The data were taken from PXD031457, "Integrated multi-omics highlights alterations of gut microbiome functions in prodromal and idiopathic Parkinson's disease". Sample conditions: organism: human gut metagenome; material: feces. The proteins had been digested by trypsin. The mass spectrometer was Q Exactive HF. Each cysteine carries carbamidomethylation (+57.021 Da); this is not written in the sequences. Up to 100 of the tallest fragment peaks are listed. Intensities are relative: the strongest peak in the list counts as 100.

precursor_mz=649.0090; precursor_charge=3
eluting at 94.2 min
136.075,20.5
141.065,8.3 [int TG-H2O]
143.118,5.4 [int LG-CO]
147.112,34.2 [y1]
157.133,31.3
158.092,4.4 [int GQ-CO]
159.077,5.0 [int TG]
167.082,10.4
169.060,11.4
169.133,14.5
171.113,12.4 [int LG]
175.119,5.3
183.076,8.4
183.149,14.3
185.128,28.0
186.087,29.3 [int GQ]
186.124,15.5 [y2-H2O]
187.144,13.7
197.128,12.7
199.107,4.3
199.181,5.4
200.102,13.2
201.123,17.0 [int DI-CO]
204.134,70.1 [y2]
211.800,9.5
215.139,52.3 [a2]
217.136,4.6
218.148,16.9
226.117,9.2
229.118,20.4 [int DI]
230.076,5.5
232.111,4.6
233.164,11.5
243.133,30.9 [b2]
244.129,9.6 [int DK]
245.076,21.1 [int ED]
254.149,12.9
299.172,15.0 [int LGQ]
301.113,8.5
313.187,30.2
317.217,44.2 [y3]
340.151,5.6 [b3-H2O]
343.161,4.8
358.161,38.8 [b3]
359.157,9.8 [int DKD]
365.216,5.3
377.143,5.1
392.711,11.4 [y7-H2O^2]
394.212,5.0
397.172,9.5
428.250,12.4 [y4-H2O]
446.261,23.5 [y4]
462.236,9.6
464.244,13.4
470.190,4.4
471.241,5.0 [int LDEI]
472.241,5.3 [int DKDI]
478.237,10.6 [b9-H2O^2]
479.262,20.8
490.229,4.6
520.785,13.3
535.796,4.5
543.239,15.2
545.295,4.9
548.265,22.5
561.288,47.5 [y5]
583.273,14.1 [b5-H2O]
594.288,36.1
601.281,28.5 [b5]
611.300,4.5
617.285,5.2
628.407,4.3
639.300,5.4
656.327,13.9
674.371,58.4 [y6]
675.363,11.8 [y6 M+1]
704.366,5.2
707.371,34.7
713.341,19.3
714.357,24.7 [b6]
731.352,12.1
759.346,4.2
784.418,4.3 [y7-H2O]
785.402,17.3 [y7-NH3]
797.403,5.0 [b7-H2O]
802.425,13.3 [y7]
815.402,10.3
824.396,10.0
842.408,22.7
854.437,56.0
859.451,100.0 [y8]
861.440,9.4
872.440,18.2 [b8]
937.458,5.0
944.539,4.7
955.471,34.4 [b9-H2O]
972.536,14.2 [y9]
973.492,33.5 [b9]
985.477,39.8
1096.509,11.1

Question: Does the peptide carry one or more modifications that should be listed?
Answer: No, there is none to report.

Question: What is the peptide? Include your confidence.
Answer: LEDKDITGTLGQLDEIGK 99%

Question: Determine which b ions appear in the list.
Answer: b2, b3, b5, b6, b8 and b9.

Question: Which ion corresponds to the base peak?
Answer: mz=859.451; ion=y8; description=the last 8 residues (GQLDEIGK), charge 1+

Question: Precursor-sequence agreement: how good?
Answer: Calculation gives m/z 649.0090, hence an error of 0.0 ppm.